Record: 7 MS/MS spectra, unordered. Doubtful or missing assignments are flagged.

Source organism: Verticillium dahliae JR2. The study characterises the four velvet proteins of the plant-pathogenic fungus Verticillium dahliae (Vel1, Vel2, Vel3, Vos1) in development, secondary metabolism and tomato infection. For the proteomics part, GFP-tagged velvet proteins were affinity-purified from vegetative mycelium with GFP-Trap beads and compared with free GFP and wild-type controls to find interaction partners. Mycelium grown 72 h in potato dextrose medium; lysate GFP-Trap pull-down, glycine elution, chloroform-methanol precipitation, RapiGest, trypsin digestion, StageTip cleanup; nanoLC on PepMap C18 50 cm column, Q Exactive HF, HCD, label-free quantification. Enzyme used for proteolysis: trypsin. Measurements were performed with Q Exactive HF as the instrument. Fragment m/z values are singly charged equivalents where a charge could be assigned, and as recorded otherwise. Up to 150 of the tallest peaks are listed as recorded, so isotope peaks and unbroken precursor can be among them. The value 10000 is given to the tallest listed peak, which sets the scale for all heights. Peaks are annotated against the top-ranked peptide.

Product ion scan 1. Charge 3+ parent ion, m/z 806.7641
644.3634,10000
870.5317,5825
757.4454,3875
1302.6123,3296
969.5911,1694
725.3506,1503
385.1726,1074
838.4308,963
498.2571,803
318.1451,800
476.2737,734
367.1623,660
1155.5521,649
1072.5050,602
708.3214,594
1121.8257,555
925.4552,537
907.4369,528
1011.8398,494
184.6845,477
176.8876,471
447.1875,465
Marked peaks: {"385.1726": "int. PASE", "476.2737": "y4", "498.2571": "int. PASEL", "644.3634": "y6", "708.3214": "b7-17", "725.3506": "b7", "757.4454": "y7", "838.4308": "b8", "870.5317": "y8", "907.4369": "b9-18", "925.4552": "b9", "969.5911": "y9", "1155.5521": "b11-18", "1302.6123": "b12"}
Candidate: IPENN[Deamidated]GVLSFTEFVLLPASELK 75% or IPEN[Deamidated]NGVLSFTEFVLLPASELK 15%
Too few site-determining ions to place the modification firmly.
From protein: Tyrosine--tRNA ligase (VDGE_07692, A0A444S4S3)
Organism: Verticillium dahliae

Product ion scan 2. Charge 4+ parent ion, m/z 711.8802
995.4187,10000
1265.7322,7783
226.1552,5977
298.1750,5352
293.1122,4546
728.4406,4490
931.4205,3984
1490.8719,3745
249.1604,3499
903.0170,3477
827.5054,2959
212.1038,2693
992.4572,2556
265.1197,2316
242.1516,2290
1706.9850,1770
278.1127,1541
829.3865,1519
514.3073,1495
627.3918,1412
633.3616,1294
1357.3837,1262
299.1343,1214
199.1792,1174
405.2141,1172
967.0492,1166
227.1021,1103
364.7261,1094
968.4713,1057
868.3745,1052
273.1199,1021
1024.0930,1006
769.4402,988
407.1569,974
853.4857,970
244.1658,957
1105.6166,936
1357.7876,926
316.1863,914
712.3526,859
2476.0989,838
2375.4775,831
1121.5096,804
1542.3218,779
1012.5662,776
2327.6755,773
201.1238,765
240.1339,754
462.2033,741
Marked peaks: {"212.1038": "b3-18", "226.1552": "y2-18", "244.1658": "y2", "273.1199": "int. SAN", "364.7261": "y6(2+)", "405.2141": "int. YIQ", "407.1569": "int. NYE", "514.3073": "y4", "627.3918": "y5", "633.3616": "y12(2+)", "728.4406": "y6", "827.5054": "y7", "853.4857": "y16(2+)", "903.0170": "y17(2+)", "967.0492": "y18(2+)", "1121.5096": "b10-18", "1265.7322": "y12", "1490.8719": "y14"}
Candidate: ASANYEYIQVSQPKPGVGQVTLNRPK 90%
Modifications: none
Matched intensity: 43%

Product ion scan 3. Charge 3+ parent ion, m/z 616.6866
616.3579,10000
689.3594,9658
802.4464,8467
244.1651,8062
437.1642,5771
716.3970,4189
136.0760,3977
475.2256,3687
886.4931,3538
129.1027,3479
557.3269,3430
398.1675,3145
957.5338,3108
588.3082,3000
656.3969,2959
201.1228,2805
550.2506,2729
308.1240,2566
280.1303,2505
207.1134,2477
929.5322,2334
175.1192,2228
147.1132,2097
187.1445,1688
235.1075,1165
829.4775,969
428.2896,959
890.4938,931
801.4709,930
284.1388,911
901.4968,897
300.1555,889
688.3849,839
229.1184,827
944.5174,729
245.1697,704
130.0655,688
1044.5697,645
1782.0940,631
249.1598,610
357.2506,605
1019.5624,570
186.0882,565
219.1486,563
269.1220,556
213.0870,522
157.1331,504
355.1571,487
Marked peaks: {"129.1027": "y1-18", "136.0760": "imm Y", "147.1132": "y1", "201.1228": "int. VE-28", "207.1134": "int. SF-28", "229.1184": "int. VE", "235.1075": "int. SF", "244.1651": "y2", "245.1697": "y2 M+1", "249.1598": "a2", "284.1388": "int. PW", "300.1555": "int. VEA", "357.2506": "y3", "428.2896": "y4", "557.3269": "y5", "656.3969": "y6", "716.3970": "b5", "802.4464": "b14(2+)", "829.4775": "b6", "886.4931": "b7", "890.4938": "y8", "929.5322": "a8", "944.5174": "y9-17", "957.5338": "b8", "1044.5697": "b9"}
Candidate: LYRPWLGASFVEALPK with an M+1 precursor 90%
Modifications: none
Matched intensity: 53%
From protein: Sulfite reductase [NADPH] subunit beta (BJF96_g9088, A0A2J8D6Q7)
Organism: Verticillium dahliae

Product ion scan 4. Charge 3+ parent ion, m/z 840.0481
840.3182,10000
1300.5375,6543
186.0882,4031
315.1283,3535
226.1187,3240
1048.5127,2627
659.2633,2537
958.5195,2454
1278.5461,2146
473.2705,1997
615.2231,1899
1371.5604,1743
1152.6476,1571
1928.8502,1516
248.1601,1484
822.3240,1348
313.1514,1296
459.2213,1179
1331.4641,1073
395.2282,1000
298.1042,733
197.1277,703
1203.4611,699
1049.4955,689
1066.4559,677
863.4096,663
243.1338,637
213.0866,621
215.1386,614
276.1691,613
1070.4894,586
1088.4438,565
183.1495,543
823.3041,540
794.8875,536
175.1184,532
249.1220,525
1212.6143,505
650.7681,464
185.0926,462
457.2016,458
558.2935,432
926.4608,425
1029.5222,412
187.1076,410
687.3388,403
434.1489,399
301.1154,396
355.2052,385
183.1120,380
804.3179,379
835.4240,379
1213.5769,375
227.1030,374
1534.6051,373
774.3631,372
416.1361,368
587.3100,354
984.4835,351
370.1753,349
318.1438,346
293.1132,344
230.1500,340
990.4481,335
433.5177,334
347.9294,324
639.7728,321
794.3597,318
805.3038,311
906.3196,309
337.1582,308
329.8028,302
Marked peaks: {"186.0882": "b2", "230.1500": "y2-18", "248.1601": "y2", "298.1042": "b3-17", "315.1283": "b3", "395.2282": "y3", "459.2213": "int. PVFD", "558.2935": "int. PVFDV", "650.7681": "y10(2+)", "687.3388": "b6", "774.3631": "y6", "1048.5127": "b9", "1066.4559": "y8", "1203.4611": "y9", "1300.5375": "y10", "1371.5604": "y11", "1928.8502": "y16"}
Candidate: GQEFKPVFDVAPDYESYEFTK with a sodium ion in place of a proton (+21.982 Da) (unlocalised) 90%
From protein: Elongation factor 1-gamma (BJF96_g5925, A0A2J8CL00)
Organism: Verticillium dahliae

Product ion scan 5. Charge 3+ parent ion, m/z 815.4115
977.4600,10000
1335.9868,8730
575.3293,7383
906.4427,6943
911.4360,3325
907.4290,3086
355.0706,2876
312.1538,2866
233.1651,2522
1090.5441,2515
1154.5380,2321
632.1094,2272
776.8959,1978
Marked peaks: {"312.1538": "int. PVD", "575.3293": "y5", "906.4427": "y8", "977.4600": "y9", "1090.5441": "y10", "1154.5380": "b11"}
Candidate: LGPVDN[Deamidated]SDIIESILATDDGPFVR 35% or LGPVDNSDIIESILATDDGPFVR with an M+1 precursor 25% or none of these 40%
Deamidation and a 13C precursor both add about 1 Da.

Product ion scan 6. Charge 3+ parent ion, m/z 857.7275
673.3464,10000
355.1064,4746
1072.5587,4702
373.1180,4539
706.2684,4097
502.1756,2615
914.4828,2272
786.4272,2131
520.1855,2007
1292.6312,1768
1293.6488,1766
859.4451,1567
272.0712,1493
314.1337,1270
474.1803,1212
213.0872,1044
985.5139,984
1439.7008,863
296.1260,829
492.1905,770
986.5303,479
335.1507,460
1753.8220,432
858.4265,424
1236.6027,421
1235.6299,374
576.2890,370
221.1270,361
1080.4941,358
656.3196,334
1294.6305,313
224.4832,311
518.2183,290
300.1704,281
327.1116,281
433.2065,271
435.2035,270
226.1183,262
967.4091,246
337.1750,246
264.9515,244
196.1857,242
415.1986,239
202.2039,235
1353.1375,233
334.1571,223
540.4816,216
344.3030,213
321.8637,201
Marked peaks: {"213.0872": "int. Q[Ammonia-loss]T", "226.1183": "int. PQ", "272.0712": "b2", "296.1260": "int. PDT-18", "300.1704": "int. WL", "314.1337": "int. PDT", "334.1571": "int. FW", "335.1507": "y2", "337.1750": "y5(2+)", "355.1064": "b3-18", "373.1180": "b3", "435.2035": "int. TFW", "492.1905": "a4", "502.1756": "b4-18", "520.1855": "b4", "576.2890": "y4", "656.3196": "y5-17", "673.3464": "y5", "706.2684": "b5", "786.4272": "y6", "914.4828": "y7", "985.5139": "y8", "1072.5587": "y9", "1235.6299": "y10", "1292.6312": "y11", "1439.7008": "y12"}
Candidate: C[Carbamidomethyl]Q[Ammonia-loss]TFWLPDTFGYSAQLPQLC[Carbamidomethyl]R 75% or none of these 25%

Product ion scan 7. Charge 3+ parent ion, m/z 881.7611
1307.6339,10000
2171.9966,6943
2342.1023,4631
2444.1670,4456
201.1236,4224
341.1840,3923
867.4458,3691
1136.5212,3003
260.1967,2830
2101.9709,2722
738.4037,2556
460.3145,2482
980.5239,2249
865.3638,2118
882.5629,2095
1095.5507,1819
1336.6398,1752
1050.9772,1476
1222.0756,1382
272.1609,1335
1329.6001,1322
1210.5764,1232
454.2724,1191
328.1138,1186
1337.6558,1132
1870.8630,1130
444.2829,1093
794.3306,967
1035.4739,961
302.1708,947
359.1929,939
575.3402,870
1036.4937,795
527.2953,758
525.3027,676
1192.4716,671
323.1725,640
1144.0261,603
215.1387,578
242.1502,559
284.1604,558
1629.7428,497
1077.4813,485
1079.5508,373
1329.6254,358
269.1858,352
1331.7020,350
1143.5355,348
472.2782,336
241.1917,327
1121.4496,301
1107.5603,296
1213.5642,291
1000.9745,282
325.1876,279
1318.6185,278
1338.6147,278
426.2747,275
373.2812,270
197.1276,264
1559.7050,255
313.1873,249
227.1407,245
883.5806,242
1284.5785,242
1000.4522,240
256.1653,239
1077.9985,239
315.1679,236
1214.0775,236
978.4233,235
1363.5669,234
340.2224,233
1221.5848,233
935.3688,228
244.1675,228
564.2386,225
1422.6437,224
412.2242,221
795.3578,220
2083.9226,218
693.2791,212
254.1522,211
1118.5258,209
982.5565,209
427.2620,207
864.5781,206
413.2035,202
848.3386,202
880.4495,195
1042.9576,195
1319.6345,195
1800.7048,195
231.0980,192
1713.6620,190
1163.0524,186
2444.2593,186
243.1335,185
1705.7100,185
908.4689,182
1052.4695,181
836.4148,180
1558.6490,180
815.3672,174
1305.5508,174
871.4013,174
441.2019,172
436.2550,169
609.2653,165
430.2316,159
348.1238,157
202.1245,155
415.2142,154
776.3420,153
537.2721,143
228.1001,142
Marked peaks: none
Candidate: none found